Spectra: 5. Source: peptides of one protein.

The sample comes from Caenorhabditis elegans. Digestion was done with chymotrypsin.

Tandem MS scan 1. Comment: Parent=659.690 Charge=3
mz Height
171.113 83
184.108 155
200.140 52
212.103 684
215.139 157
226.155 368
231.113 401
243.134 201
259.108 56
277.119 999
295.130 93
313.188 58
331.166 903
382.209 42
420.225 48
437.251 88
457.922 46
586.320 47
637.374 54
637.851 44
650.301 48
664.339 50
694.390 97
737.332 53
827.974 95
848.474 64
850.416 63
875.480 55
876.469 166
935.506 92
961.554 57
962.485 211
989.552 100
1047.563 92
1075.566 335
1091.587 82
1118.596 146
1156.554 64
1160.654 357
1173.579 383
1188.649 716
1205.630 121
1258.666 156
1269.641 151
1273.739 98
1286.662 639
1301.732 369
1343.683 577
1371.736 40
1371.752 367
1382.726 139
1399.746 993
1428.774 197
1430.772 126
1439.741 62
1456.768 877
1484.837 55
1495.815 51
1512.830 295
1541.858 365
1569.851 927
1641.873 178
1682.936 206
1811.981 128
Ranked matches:
#1 GLPNPKSPSHRGDLIIEF [confident, 99%]
Interpreted peaks:
- b_2, 171.113
- y_2-H2O, 277.119
- y_2, 295.130
- PKS internal, 313.188
- b_4, 382.209
- PNPK internal, 437.251
- b_11++, 586.320
- PSHRGD internal, 650.301
- b_7, 694.390
- b_13, 1343.683
- a_14, 1428.774
- b_14-NH3, 1439.741
- b_14, 1456.768
- a_15, 1541.858
- b_15, 1569.851
- b_16, 1682.936
- b_17, 1811.981

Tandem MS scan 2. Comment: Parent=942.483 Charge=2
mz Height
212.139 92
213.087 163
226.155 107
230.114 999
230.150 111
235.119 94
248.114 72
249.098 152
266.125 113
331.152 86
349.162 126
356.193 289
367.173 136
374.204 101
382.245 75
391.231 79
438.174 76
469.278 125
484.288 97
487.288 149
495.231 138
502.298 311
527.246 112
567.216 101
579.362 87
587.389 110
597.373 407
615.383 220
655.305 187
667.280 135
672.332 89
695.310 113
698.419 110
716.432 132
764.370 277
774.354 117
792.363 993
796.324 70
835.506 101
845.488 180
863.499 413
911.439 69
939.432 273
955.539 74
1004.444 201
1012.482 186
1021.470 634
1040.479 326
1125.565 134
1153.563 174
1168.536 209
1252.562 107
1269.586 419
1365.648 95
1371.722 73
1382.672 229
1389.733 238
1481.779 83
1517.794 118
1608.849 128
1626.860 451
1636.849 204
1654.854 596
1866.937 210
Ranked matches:
#1 KSGTKITFPKEGDQHPN [confident, 99%]
Interpreted peaks:
- TK-H2O internal, 212.139
- y_2-NH3, 213.087
- PK internal, 226.155
- y_2, 230.114
- TK internal, 230.150
- HP internal, 235.119
- QH internal, 266.125
- y_3-H2O, 349.162
- b_4-H2O, 356.193
- y_3, 367.173
- b_4, 374.204
- GDQH internal, 438.174
- b_5-H2O, 484.288
- y_4, 495.231
- b_5, 502.298
- PKEGD internal, 527.246
- a_6, 587.389
- b_6-H2O, 597.373
- b_6, 615.383
- PKEGDQ internal, 655.305
- y_6, 667.280
- b_7-H2O, 698.419
- b_7, 716.432
- y_7, 796.324
- a_8, 835.506
- b_8-H2O, 845.488
- b_8, 863.499
- y_9-NH3, 1004.444
- y_9, 1021.470
- y_10, 1168.536
- y_11-NH3, 1252.562
- y_11, 1269.586
- y_12-NH3, 1365.648
- b_13-H2O, 1371.722
- y_12, 1382.672
- b_13, 1389.733
- b_14, 1517.794
- a_15, 1626.860
- b_15-H2O, 1636.849
- b_15, 1654.854

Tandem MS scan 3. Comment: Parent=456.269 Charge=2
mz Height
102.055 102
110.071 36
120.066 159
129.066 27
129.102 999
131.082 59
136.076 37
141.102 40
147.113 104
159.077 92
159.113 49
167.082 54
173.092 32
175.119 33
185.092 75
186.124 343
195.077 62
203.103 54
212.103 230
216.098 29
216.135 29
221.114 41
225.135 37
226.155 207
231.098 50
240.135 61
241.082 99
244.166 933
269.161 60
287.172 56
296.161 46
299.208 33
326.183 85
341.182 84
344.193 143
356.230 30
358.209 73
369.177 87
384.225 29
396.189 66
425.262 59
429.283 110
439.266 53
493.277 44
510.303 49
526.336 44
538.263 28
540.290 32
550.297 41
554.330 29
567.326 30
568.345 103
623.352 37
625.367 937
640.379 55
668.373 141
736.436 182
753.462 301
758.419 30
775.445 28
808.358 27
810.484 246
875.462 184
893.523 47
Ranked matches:
#1 TGKGLPNPK [confident, 99%]
Interpreted peaks:
- y_1-H2O, 129.102
- a_2, 131.082
- y_1, 147.113
- b_2, 159.077
- GK internal, 186.124
- PN internal, 212.103
- y_2-H2O, 226.155
- y_2, 244.166
- b_3-H2O, 269.161
- b_3, 287.172
- KGL internal, 299.208
- b_4-H2O, 326.183
- y_3-NH3, 341.182
- b_4, 344.193
- GKGL internal, 356.230
- y_3, 358.209
- b_5-H2O, 439.266
- a_6, 526.336
- b_6, 554.330
- y_5, 568.345
- y_6, 625.367
- a_7, 640.379
- b_7, 668.373
- y_7-NH3, 736.436
- y_7, 753.462
- y_8, 810.484

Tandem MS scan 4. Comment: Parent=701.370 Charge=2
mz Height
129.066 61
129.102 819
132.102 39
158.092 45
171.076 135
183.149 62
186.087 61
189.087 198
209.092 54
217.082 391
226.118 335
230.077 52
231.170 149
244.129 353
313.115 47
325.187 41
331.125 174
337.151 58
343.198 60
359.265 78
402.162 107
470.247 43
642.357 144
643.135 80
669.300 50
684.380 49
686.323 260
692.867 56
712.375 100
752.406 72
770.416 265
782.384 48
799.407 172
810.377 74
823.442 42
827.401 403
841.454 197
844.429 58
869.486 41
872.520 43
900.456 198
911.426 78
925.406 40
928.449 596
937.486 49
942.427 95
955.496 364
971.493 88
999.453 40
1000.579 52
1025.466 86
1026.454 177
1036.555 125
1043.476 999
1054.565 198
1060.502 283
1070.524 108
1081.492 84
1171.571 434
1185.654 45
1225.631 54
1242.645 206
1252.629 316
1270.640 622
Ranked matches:
#1 TDNAQRLEDKVL [confident, 99%]
Interpreted peaks:
- y_1, 132.102
- NA-CO internal, 158.092
- NA internal, 186.087
- a_2, 189.087
- b_2, 217.082
- DN internal, 230.077
- y_2, 231.170
- DK internal, 244.129
- b_3-H2O, 313.115
- b_3, 331.125
- DKV internal, 343.198
- y_3, 359.265
- b_4, 402.162
- NAQR internal, 470.247
- b_6-NH3, 669.300
- b_6, 686.323
- b_7-NH3, 782.384
- b_7, 799.407
- y_7, 872.520
- a_8, 900.456
- b_8-NH3, 911.426
- b_8, 928.449
- y_8, 1000.579
- b_9-H2O, 1025.466
- b_9-NH3, 1026.454
- b_9, 1043.476
- b_10, 1171.571
- y_10, 1185.654
- a_11, 1242.645
- b_11-H2O, 1252.629
- b_11, 1270.640

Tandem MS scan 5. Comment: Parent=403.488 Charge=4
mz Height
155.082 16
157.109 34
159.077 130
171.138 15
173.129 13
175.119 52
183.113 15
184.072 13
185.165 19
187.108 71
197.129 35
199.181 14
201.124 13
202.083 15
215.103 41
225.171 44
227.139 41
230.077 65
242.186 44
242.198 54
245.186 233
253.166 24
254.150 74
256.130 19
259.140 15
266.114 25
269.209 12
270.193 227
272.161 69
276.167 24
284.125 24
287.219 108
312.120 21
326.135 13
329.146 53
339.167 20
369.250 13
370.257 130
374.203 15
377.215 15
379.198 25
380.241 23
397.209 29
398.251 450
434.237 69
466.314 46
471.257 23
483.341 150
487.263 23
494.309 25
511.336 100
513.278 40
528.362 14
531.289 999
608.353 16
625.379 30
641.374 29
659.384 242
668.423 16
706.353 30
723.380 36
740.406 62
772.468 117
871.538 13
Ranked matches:
#1 RLQLNDVIKPGTTR [confident, 99%]
Interpreted peaks:
- PG internal, 155.082
- y_1-H2O, 157.109
- GT internal, 159.077
- y_1, 175.119
- DV-CO internal, 187.108
- ND-CO internal, 202.083
- DV internal, 215.103
- ND internal, 230.077
- IK internal, 242.186
- a_2, 242.198
- b_2-NH3, 253.166
- PGT internal, 256.130
- y_2-NH3, 259.140
- b_2, 270.193
- y_2, 276.167
- NDV internal, 329.146
- a_3, 370.257
- y_3, 377.215
- b_3-H2O, 380.241
- b_3, 398.251
- y_4, 434.237
- a_4, 483.341
- b_4-NH3, 494.309
- b_4, 511.336
- y_5-H2O, 513.278
- y_5, 531.289
- b_5-NH3, 608.353
- b_5, 625.379
- y_6-H2O, 641.374
- y_6, 659.384
- b_6-NH3, 723.380
- b_6, 740.406
- y_7, 772.468
- y_8, 871.538

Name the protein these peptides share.
DnaJ homolog subfamily B member 13 (dnj-13, Q20774).

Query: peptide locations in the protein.
TDNAQRLEDKVL (186-197), KSGTKITFPKEGDQHPN (206-222), RLQLNDVIKPGTTR (275-288), TGKGLPNPK (291-299), GLPNPKSPSHRGDLIIEF (294-311).

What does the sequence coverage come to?
19%, that is 64 of 331 residues.